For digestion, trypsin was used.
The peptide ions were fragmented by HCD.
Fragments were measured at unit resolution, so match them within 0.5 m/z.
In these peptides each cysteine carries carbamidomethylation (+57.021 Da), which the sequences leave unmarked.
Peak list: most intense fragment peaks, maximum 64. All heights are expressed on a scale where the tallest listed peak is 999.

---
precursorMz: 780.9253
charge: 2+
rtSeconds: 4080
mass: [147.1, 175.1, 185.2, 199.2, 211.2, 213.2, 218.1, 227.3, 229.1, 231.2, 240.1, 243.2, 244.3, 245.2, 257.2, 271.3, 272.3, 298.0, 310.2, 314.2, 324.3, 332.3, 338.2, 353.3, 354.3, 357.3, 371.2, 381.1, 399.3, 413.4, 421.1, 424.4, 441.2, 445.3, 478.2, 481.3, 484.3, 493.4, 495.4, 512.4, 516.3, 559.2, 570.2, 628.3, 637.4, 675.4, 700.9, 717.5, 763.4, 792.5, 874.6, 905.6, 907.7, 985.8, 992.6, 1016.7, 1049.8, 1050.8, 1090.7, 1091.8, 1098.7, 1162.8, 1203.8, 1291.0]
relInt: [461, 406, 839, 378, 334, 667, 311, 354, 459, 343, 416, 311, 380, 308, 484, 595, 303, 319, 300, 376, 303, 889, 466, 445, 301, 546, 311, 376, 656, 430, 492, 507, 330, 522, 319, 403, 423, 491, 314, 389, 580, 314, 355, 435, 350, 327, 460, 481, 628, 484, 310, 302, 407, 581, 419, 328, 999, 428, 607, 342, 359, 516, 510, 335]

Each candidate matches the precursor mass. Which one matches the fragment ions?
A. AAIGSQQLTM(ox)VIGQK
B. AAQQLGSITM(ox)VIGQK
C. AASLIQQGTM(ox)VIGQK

Answer: B (AAQQLGSITM(ox)VIGQK). Matched b and y ions stand at 5 for A, 12 for B and 4 for C.

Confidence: 0.99
Interpreted peaks:
y10	1049.8
y3	332.3
b4	399.3
b3	271.3
y4	445.3
y11	1162.8
y7	792.5
y2-H2O	257.2
y1	147.1
y10+i	1050.8
y9	992.6
b5	512.4
a3	243.2
y8	905.6